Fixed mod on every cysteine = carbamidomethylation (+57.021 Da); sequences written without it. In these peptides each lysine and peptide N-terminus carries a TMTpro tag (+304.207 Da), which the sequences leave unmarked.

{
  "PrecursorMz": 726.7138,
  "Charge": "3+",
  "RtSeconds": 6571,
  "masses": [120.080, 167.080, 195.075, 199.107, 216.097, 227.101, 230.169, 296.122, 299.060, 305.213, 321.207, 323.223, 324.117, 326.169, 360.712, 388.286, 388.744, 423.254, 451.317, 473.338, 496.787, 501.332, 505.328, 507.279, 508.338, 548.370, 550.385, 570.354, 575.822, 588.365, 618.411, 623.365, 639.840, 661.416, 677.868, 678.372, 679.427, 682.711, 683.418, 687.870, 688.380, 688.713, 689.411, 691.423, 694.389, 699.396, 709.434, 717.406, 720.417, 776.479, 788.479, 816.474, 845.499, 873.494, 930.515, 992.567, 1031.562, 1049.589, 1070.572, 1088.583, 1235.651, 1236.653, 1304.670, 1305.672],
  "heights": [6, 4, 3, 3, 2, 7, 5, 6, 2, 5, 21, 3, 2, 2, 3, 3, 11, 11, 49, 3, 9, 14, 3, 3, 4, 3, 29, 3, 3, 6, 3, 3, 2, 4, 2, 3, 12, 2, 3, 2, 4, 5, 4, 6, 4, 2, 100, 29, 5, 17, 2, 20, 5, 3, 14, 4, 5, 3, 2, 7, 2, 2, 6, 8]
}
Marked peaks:
| m/z | ion |
|---|---|
| 120.080 | imm(F) |
| 199.107 | internal PE-CO |
| 216.097 | internal NT |
| 227.101 | internal PE |
| 305.213 | tag ion |
| 326.169 | internal PEV |
| 388.744 | y4(2+) |
| 423.254 | y5-H3PO4(2+) |
| 451.317 | y1 |
| 473.338 | a2 |
| 496.787 | y6-H3PO4(2+) |
| 501.332 | b2 |
| 550.385 | y2 |
| 570.354 | b3-H2O |
| 575.822 | y8-H3PO4(2+) |
| 588.365 | b3 |
| 661.416 | y3-H2O |
| 679.427 | y3 |
| 689.411 | a4 |
| 699.396 | b4-H2O |
| 717.406 | b4 |
| 776.479 | y4 |
| 788.479 | a5 |
| 816.474 | b5 |
| 845.499 | y5-H3PO4 |
| 930.515 | b6 |
| 992.567 | y6-H3PO4 |
| 1031.562 | b7 |
| 1049.589 | y7-H3PO4 |
| 1070.572 | b8-H2O |
| 1088.583 | b8 |
| 1235.651 | b9 |
| 1236.653 | b9 iso1 |
| 1304.670 | b10-H3PO4 |
| 1305.672 | b10-H3PO4 iso1 |
Candidate peptides:
1. PVSEVNTGFS(ph)PEVK	99%
Molecular formula: C82[13C]14H155N18[15N]4O32P; Precursor error: -3.2 ppm; Intensity explained: 60%; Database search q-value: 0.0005; Observed mass: 2177.120 Da

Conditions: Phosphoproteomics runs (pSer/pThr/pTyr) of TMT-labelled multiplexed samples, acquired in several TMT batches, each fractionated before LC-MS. Experimental condition: fraction: 1. Enzymatic digestion was performed using trypsin. How were the ions fragmented? By HCD.